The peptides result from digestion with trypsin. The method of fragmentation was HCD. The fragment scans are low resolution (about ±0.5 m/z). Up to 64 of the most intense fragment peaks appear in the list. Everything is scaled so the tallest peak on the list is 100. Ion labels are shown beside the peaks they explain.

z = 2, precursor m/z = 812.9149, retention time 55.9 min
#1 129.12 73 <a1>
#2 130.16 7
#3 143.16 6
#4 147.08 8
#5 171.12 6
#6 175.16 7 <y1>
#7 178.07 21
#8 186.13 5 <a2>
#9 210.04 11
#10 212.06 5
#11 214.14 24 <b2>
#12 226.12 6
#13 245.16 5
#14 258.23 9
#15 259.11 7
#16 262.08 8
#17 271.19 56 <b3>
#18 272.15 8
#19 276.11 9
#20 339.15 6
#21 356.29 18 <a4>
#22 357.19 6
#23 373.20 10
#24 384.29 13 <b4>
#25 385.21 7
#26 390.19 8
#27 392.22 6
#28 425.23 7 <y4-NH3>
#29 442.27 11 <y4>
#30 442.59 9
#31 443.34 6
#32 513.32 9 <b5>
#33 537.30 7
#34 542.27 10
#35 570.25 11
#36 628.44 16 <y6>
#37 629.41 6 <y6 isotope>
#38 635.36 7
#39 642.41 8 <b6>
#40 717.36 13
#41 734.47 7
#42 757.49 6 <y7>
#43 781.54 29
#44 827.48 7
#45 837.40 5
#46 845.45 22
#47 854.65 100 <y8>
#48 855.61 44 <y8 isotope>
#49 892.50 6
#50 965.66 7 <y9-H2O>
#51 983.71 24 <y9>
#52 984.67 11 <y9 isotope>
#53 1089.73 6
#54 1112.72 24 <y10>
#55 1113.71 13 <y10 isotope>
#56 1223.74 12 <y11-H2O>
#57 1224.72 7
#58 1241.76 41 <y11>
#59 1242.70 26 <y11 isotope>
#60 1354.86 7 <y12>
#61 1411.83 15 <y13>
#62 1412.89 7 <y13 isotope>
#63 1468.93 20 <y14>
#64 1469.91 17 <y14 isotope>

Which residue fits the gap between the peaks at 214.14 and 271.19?
Peak-to-peak difference 57.05; matches glycine (G), residue mass 57.02.

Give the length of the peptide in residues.
Number of residues: 15.

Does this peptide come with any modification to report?
Yes, list carbamidomethylation on the N-terminus.

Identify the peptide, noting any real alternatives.
[Carbamidomethyl]-VGGLEEEPESVGPLR
Confidence in the match: probable, 90%
Lower-ranked matches: none in contention

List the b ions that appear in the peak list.
b2, b3, b4, b5 and b6.

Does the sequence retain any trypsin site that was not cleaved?
There are none.

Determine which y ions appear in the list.
y1, y4, y6, y7, y8, y9, y10, y11, y12, y13 and y14.